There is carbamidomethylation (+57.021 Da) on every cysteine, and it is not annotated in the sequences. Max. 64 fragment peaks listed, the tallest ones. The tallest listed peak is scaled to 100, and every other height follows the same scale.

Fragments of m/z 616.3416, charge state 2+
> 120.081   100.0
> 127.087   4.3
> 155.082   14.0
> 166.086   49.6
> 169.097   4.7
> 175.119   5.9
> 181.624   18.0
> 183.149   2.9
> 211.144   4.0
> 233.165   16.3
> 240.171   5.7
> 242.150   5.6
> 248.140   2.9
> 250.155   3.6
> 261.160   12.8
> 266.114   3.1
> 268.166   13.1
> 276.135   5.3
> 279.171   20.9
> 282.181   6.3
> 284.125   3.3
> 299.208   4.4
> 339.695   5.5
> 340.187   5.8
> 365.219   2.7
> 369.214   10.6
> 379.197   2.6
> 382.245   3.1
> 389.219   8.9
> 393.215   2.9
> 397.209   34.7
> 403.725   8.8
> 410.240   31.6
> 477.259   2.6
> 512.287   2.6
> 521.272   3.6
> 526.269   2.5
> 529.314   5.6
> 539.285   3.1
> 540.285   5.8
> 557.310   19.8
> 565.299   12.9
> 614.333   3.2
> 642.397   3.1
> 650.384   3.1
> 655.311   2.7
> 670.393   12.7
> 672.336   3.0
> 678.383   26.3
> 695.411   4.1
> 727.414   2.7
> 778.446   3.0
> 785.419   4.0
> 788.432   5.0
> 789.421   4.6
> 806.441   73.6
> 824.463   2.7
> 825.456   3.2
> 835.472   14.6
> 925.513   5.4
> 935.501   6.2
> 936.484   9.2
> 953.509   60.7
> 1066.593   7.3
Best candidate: GPLEPALQFLF
ID confidence: near certain
Theoretical neutral mass: 1230.6649 Da; Mass error: +3.1 ppm; Bonds covered: 8 of 10; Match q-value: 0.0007; Protein match: Monofunctional C1-tetrahydrofolate synthase, mitochondrial (Mthfd1l, G3GU10); Protein positions: 227-237; Precursor neutral mass: 1230.669 Da; Specificity: one end was not made by the enzyme; Order not shown by the fragments: G1-P2, P5-A6
Fragment ions:
imm F	120.081
a2	127.087
b2	155.082
y1	166.086
internal PA	169.097
internal PL-CO	183.149
internal PL	211.144
a3	240.171
internal LQ	242.150
internal QF-CO	248.140
b3-H2O	250.155
y2-H2O	261.160
b3	268.166
internal QF	276.135
y2	279.171
internal PAL	282.181
internal PLE	340.187
a4	369.214
b4-H2O	379.197
internal LQF	389.219
b4	397.209
internal PALQ	410.240
internal PALQF	557.310
b6	565.299
a7	650.384
internal PALQFL	670.393
b7	678.383
a8	778.446
b8-H2O	788.432
b8-NH3	789.421
b8	806.441
y7	835.472
a9	925.513
b9-H2O	935.501
b9-NH3	936.484
b9	953.509
b10	1066.593

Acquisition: The sample was prepared from Cricetulus griseus. Digested with trypsin. Note that the data were acquired on Orbitrap Eclipse with HCD fragmentation.